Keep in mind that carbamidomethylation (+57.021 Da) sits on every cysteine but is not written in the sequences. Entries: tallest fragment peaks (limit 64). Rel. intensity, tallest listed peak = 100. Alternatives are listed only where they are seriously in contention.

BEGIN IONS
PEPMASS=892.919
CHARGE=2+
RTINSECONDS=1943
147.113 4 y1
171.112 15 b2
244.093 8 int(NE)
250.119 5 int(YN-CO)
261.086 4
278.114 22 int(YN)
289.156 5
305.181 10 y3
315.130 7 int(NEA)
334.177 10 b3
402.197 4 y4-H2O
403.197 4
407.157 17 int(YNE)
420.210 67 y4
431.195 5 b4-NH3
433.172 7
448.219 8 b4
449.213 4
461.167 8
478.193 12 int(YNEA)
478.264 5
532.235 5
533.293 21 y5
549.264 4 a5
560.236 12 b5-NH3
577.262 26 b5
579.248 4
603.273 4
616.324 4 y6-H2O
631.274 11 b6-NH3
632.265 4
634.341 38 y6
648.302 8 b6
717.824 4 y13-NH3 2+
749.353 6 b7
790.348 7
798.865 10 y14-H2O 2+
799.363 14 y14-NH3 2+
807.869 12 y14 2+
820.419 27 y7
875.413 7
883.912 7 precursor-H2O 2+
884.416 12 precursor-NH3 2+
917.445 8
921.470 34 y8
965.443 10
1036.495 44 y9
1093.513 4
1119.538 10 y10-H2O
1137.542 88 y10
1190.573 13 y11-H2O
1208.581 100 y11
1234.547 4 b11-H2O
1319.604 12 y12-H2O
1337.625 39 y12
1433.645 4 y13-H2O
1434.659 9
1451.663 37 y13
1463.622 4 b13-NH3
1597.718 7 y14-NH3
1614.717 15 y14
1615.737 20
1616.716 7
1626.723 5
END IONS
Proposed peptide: AVYNEATDTWTLN[Deamidated]GTK
Probability: 0.99
Next best: none
Molecular formula: C78H117N19O29
Theoretical neutral mass: 1783.8265 Da
Share of listed intensity explained: 86%
Bonds covered: 13 of 15
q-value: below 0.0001
Source protein: Acyl-CoA dehydrogenase (acdA4, A0A0D8FTX5)
Organism: Ferrimicrobium acidiphilum
Residues whose order the peaks leave open: A1-V2, G14-T15

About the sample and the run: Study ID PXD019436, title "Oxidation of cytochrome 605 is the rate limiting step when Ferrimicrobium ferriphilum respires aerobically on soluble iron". The sample material stems from Ferrimicrobium acidiphilum DSM 19497. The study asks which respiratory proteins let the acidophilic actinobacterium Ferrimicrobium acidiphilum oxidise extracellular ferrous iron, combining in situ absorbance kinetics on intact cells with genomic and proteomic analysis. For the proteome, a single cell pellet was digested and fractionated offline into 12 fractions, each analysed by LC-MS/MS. Peptides were generated by digestion with trypsin. MS instrument: Orbitrap Fusion | fragmentation: HCD.